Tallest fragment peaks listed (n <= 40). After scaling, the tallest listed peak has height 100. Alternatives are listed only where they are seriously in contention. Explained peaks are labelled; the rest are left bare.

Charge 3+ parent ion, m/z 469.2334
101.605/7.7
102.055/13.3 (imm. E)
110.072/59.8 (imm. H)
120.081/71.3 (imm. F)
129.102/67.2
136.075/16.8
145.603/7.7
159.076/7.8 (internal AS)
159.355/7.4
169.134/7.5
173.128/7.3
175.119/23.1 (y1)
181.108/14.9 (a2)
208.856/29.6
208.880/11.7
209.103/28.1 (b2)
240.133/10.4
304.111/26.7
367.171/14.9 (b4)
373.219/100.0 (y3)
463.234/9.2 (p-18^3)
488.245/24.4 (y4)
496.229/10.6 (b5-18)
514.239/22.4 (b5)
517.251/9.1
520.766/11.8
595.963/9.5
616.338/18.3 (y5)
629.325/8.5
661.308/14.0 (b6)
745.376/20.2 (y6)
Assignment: HASAFFEKDPTR
Match confidence: very high, 99%
Modifications: none
Chemical formula: C63H92N18O19
Precursor error: -0.2 ppm
Cleavages seen: 8 of 11
Precursor neutral mass: 1404.678 Da
Stretches of unproven order: H1-A2, S3-A4, P10-T11

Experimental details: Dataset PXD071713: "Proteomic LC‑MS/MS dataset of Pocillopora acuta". Derived from Pocillopora acuta. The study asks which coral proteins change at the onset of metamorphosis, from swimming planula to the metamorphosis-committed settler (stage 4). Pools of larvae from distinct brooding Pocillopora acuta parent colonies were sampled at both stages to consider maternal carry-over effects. The sample: material: whole larvae (pool of 10); time: planula larva. Protein cleavage by trypsin. Fragmentation was carried out by HCD, with Q Exactive HF as the instrument.